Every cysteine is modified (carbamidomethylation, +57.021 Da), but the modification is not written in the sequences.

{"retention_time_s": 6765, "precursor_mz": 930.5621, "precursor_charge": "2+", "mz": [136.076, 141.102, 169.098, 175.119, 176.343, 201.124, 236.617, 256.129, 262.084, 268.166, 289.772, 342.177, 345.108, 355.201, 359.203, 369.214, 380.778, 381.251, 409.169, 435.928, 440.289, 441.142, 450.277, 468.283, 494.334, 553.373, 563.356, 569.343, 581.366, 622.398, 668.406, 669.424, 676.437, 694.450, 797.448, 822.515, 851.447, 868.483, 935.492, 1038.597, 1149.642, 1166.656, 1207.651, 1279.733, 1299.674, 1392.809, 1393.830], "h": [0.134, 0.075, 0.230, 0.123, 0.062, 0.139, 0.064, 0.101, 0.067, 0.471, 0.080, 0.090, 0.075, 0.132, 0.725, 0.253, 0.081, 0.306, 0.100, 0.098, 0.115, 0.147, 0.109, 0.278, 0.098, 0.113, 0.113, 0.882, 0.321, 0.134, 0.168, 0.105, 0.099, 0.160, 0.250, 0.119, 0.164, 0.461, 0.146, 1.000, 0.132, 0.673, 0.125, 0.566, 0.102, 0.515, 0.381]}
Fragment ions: 175.119: y1 | 359.203: y3 | 569.343: y5 | 668.406: y6 | 797.448: y7 | 868.483: y8 | 1038.597: y10 | 1166.656: y11 | 1279.733: y12 | 1392.809: y13 | 201.124: b2 | 369.214: b4 | 468.283: b5 | 581.366: b6 | 694.450: b7 | 822.515: b8 | 342.177: y3-17 | 851.447: y8-17 | 1149.642: y11-17 | 450.277: b5-18 | 563.356: b6-18 | 676.437: b7-18 | 440.289: a5 | 553.373: a6 | 141.102: internal-PA-28 | 169.098: internal-PA | 256.129: internal-SPA | 268.166: internal-PAV | 355.201: internal-SPAV | 381.251: internal-PAVL | 494.334: internal-PAVLL
Candidate sequences:
#1 LSPAVLLQGLAEVPIPSR 99%
Monoisotopic mass: 1859.0880 Da
Bonds covered: 12 of 17
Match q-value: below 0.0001
Source protein: Sodium-driven chloride bicarbonate exchanger (Slc4a10, Q5DTL9)
Residues: 352-369

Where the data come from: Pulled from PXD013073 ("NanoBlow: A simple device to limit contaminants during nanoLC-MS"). The sample is from Mus musculus. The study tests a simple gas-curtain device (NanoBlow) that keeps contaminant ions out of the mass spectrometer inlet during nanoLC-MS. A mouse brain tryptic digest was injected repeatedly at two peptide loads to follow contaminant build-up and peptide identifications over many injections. Sample details: material: brain tryptic digest; dose: 100 ng peptide injected. Digestion was done with trypsin. Measured on Q Exactive (HCD).